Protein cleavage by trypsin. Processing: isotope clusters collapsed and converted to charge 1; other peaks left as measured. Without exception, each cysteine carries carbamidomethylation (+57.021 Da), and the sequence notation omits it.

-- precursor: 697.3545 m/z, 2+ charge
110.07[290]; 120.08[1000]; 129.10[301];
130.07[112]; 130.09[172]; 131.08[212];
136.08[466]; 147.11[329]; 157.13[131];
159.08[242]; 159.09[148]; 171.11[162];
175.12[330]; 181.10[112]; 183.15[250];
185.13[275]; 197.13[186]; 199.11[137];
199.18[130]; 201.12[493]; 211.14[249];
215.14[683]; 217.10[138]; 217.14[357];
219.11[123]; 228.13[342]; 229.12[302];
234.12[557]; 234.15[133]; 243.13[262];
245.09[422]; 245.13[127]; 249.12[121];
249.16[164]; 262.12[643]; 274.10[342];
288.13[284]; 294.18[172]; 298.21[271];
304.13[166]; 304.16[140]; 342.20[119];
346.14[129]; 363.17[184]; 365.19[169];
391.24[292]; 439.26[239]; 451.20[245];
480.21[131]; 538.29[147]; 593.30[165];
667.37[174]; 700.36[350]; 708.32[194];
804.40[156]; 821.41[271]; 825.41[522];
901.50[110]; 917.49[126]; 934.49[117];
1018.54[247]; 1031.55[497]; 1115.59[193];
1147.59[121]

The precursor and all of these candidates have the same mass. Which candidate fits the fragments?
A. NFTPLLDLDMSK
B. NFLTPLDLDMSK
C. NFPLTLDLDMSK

A, which is NFTPLLDLDMSK. Matched b and y ions: 11 for A, 8 for B and 8 for C.

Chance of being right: 99%
Annotation:
| m/z | ion |
|---|---|
| 120.08 | imm. F |
| 262.12 | b2 |
| 234.12 | a2 |
| 1031.55 | y9 |
| 245.09 | b2-NH3 |
| 147.11 | y1 |
| 129.10 | y1-H2O |
| 821.41 | y7 |
| 439.26 | internal-PLLD |
| 708.32 | y6 |
| 363.17 | b3 |
| 667.37 | internal-PLLDLD |
| 130.09 | y1-NH3 |
| 365.19 | y3 |
| 593.30 | y5 |
| 234.15 | y2 |
| 480.21 | y4 |
| 346.14 | b3-NH3 |
| 342.20 | internal-LLD |
| 934.49 | y8 |